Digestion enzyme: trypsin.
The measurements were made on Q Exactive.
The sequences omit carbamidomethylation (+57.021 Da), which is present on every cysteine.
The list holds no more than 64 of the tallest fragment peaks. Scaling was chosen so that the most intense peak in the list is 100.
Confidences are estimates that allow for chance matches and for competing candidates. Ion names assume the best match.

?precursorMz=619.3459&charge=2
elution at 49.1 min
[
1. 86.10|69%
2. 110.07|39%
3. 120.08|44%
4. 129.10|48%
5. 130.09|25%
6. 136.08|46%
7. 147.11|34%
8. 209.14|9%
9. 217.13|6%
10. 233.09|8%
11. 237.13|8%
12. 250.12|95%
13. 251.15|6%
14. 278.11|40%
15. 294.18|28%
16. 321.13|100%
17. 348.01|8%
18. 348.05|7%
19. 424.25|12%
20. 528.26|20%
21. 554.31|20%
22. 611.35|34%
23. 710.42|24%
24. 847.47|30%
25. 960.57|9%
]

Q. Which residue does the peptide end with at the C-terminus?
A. Lysine (K)

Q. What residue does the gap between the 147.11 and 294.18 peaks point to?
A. They sit 147.07 apart, and that matches phenylalanine (F) (residue mass 147.07).

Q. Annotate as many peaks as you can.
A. y1 +K at 147.11 | y2 +F at 294.18 | y5 +FGL at 611.35 | y6 +V at 710.42 | y7 +H at 847.47 | y7++ at 424.25 | y8 +I at 960.57 | b2 +NY at 278.11 | b4 +IH at 528.26 | y1-H2O at 129.10 | y1-NH3 at 130.09 | a2 at 250.12 | int. HV-CO at 209.14 | int. HV at 237.13 | int. IH at 251.15 | Imm-L/I at 86.10 | Imm-H at 110.07 | Imm-F at 120.08 | Imm-Y at 136.08

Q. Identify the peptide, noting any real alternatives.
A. NYIHVFGLFK
Confidence: very high
Alternative assignments: none in contention

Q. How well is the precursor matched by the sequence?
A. theoretical_mz=619.3400; error=+9.5 ppm.

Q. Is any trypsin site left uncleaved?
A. None present.

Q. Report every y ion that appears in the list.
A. y1, y2, y5, y6, y7 and y8.